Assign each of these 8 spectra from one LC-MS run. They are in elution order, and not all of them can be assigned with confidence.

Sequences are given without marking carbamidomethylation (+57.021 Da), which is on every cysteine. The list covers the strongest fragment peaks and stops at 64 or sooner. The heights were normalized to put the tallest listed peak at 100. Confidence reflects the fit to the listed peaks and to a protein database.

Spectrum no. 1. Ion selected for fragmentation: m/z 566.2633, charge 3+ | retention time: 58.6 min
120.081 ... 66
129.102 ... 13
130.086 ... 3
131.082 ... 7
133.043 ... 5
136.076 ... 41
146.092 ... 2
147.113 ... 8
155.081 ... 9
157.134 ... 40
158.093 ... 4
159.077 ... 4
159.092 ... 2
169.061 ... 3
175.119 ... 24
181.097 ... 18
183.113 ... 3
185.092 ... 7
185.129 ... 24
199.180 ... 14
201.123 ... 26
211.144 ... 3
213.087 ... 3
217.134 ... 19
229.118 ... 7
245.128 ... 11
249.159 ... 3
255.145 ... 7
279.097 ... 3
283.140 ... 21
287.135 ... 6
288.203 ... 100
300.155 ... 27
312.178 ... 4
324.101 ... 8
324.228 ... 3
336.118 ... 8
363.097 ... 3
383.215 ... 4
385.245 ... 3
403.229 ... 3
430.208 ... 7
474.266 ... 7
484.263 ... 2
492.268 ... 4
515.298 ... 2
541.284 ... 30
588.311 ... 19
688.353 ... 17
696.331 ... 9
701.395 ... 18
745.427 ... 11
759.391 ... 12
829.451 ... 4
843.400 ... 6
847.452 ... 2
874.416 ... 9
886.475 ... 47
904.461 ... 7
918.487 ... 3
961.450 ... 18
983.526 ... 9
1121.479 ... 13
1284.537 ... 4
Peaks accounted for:
120.08	F immonium
131.08	int. GT-CO
133.04	C(cam) immonium
136.08	Y immonium
157.13	a_2
158.09	y_1-NH3
159.08	int. GT
175.12	y_1
185.13	b_2
201.12	int. DI-CO
229.12	int. DI
300.16	b_3
312.18	y_2
324.10	int. YC
363.10	int. CSD
383.22	y_3
484.26	y_4
541.28	y_5
688.35	y_6
759.39	y_7
874.42	y_8
961.45	y_9
1121.48	y_10
1284.54	y_11
Best match: LADIYCSDAFGTAHR [near certain]
Likely also present: FPGQLNADLR (2+), giving b_2 245.13, y_2 288.20, y_3 403.23, b_4 430.21, y_4 474.27, y_5 588.31, y_6 701.40, y_7 829.45, b_8 843.40, y_8 886.48, y_9 983.53

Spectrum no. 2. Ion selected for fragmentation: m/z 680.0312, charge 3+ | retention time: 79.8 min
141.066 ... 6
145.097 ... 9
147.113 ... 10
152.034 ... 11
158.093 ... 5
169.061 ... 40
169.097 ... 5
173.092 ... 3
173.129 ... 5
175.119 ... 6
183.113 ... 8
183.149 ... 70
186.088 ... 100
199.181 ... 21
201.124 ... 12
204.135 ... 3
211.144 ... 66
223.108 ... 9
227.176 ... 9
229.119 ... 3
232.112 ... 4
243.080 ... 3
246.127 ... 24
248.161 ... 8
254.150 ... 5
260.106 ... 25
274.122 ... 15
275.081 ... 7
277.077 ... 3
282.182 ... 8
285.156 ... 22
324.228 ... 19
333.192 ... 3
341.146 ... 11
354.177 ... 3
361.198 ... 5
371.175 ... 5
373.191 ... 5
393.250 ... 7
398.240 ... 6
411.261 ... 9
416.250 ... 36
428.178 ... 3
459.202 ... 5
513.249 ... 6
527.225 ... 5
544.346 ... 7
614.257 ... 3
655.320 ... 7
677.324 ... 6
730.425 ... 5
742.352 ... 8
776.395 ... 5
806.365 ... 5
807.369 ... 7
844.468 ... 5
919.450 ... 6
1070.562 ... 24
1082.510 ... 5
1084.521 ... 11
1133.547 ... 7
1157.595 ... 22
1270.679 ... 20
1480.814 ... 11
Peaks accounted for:
145.10	int. AT-CO
147.11	y_1
158.09	a_2
169.06	b_2-NH3
169.10	int. PA
173.09	int. AT
173.13	int. IS-CO
183.11	int. IS-H2O
183.15	int. LP-CO
186.09	b_2
199.18	int. II-CO
201.12	int. IS
211.14	int. LP
227.18	int. II
232.11	int. VC-CO
246.13	int. CL-CO
248.16	y_2
260.11	int. VC
274.12	int. CL
285.16	b_3
324.23	int. LPI
341.15	int. PEN
371.18	int. CLP
373.19	int. VCL
398.24	y_4-H2O
411.26	int. PIIS
416.25	y_4
428.18	int. SPEN
527.23	int. PENW
544.35	y_5
655.32	b_6
730.43	y_6
844.47	y_7
1070.56	y_9
1157.60	y_10
1270.68	y_11
1480.81	y_13
Best match: GQVCLPIISPENWKPATK [near certain]

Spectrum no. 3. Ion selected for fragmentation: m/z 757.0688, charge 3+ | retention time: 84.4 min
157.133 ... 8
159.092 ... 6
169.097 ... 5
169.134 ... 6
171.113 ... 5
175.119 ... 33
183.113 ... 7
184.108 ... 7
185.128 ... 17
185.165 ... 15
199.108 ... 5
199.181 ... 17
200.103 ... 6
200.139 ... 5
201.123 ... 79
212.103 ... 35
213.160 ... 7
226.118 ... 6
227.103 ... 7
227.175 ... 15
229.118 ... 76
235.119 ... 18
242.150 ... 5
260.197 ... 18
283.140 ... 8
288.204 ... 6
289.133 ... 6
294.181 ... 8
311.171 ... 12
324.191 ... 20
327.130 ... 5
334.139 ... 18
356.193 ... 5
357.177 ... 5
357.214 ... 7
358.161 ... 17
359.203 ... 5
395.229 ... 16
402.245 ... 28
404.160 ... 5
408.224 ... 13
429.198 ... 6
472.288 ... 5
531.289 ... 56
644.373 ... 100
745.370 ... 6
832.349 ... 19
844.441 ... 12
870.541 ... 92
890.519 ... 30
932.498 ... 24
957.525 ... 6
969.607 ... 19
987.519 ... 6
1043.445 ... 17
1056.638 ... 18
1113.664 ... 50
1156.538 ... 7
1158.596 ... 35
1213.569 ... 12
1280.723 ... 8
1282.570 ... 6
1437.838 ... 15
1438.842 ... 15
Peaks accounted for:
171.11	int. LG
175.12	y_1
184.11	int. PN-CO
185.17	int. VI-CO
199.18	int. IL-CO
201.12	a_2
212.10	int. PN
213.16	int. VI
227.18	int. IL
229.12	b_2
288.20	y_2
289.13	int. CK
327.13	int. DPN
357.18	int. LEN
357.21	int. LGSV
358.16	b_3
402.25	y_3
404.16	int. CKD
429.20	b_4
531.29	y_4
644.37	y_5
832.35	b_7
870.54	y_7
969.61	y_8
1043.45	b_9
1056.64	y_9
1113.66	y_10
1156.54	b_10
1282.57	b_12-H2O
1437.84	y_13
1438.84	y_13 13C
Best match: VEEACKDPNLGSVILLENLR [near certain]
Likely also present: KLESDTAVIVGFFDKDDEIK (3+), giving y_2 260.20, b_7 745.37, b_8 844.44, b_9 957.53, y_10 1213.57

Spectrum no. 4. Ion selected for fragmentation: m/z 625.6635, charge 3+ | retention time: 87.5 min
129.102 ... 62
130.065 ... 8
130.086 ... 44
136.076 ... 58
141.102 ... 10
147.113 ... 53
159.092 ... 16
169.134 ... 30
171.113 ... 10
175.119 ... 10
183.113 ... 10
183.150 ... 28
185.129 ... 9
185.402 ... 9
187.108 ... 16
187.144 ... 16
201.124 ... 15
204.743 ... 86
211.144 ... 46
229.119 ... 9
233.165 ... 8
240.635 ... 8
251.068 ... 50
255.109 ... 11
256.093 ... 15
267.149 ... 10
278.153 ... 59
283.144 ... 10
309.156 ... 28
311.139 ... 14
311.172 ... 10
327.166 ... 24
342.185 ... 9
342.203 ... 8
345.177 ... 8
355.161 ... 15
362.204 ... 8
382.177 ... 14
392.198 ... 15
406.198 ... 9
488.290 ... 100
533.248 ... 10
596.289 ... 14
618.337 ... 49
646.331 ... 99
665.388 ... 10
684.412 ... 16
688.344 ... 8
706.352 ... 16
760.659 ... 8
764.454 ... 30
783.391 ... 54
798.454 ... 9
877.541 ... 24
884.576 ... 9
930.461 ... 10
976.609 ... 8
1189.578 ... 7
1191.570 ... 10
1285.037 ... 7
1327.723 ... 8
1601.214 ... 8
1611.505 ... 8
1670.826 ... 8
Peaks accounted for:
129.10	y_1-H2O
130.09	y_1-NH3
147.11	y_1
255.11	b_2-NH3
278.15	y_2
311.17	int. NPV
342.19	int. PLM
392.20	b_7++
488.29	y_4
533.25	b_5
596.29	b_10++
618.34	a_6
646.33	b_6
684.41	y_6
783.39	b_7
798.45	y_7
930.46	b_8
1191.57	b_10
Best match: DRFGGLHFFNPVPLMK [near certain]

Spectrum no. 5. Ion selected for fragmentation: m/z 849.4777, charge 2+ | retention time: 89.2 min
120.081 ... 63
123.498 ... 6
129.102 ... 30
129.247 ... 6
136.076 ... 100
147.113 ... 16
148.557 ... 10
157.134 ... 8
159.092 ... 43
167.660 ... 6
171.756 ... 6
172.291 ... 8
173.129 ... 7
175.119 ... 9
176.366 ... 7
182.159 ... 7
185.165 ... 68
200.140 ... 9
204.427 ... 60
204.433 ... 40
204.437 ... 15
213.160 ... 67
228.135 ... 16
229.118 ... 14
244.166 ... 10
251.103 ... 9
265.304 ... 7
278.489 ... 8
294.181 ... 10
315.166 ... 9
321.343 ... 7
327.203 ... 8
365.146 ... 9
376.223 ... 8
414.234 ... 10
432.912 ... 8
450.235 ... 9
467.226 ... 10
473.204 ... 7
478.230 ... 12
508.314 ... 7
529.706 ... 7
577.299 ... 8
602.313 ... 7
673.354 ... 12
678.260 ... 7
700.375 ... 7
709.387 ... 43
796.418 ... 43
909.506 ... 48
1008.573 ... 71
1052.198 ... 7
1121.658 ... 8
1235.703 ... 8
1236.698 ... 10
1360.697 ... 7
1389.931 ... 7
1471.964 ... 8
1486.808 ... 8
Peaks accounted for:
120.08	F immonium
129.10	y_1-H2O
136.08	Y immonium
147.11	y_1
185.17	a_2
200.14	int. NI-CO
213.16	b_2
228.14	int. NI
251.10	int. YS
294.18	y_2
315.17	int. SNI
327.20	int. NIV
365.15	int. YSN
376.22	b_3
414.23	int. SNIV
478.23	int. LYSN
508.31	y_4
577.30	b_5
673.35	b_6-NH3
709.39	y_7
796.42	y_8
909.51	y_9
1008.57	y_10
1121.66	y_11
1235.70	y_12
1236.70	y_12 13C
Best match: VLYSNIVLSGGSTLFK [near certain]

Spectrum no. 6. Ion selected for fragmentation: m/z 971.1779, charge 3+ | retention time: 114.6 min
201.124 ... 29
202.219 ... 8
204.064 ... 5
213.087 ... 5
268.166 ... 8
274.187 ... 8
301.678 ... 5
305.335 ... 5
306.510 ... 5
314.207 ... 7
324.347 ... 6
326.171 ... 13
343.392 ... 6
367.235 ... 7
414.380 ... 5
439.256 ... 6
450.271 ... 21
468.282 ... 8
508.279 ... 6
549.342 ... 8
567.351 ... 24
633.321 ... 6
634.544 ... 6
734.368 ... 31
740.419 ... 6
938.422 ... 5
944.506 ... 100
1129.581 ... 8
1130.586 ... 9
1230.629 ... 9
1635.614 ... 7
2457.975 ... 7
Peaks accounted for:
201.12	b_2
213.09	int. PD
274.19	y_2
314.21	b_3
326.17	int. PDL
367.24	b_4-H2O
439.26	int. PDLI
468.28	b_5-H2O
567.35	b_6-H2O
633.32	y_5
734.37	y_6
944.51	y_8
1129.58	y_10
1130.59	y_10 13C
1230.63	y_11
Best match: SILATVPDLISLVDEDTGQPITTEEVR [very likely]

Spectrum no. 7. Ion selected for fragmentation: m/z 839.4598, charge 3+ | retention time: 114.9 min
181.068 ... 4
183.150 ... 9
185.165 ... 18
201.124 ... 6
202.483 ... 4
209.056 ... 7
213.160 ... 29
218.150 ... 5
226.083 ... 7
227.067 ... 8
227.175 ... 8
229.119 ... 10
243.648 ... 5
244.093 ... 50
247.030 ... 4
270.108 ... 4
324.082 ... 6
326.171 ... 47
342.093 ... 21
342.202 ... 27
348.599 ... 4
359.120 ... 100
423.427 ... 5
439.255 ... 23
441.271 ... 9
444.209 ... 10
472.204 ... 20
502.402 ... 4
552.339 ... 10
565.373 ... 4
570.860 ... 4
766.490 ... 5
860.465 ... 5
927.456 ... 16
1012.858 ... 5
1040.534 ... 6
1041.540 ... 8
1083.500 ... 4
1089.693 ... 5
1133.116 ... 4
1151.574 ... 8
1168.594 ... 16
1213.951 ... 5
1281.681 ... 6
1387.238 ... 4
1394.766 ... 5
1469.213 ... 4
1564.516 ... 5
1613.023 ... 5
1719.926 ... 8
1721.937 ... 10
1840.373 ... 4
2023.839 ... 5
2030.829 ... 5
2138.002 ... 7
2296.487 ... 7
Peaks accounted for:
185.17	int. LV-CO
201.12	y_2-NH3
213.16	int. LV
218.15	y_2
226.08	b_2-H2O
227.07	b_2-NH3
227.18	int. IL
229.12	int. DI
244.09	b_2
326.17	int. PLD
342.09	b_3-NH3
342.20	int. DIL
359.12	b_3
439.26	int. LPLD
441.27	int. DILV
444.21	a_4
472.20	b_4
552.34	int. PLDLL
860.47	y_15++
927.46	y_8
1040.53	y_9
1151.57	y_10-NH3
1168.59	y_10
1281.68	y_11
1394.77	y_12
1719.93	y_15
Best match: DQDILVLPLDLLQLDTHENLAK [very likely]

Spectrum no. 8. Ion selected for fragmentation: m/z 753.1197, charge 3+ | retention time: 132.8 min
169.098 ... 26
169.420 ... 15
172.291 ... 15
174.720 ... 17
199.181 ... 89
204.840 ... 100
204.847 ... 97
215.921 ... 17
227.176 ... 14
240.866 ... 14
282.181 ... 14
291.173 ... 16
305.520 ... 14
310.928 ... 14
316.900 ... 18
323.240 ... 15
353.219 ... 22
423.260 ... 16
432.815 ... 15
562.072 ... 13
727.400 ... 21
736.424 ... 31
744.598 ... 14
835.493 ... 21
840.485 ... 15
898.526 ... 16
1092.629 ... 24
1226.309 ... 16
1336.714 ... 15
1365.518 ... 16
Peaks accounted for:
199.18	a_2
227.18	b_2
282.18	int. IPA
353.22	int. PAIA
423.26	y_3
736.42	y_6
835.49	y_7
1092.63	y_10
Best match: IIPAIATTTALVSGLVALELYK [toss-up]

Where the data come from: Enzyme used for proteolysis: trypsin. Instrument for these spectra: Q Exactive.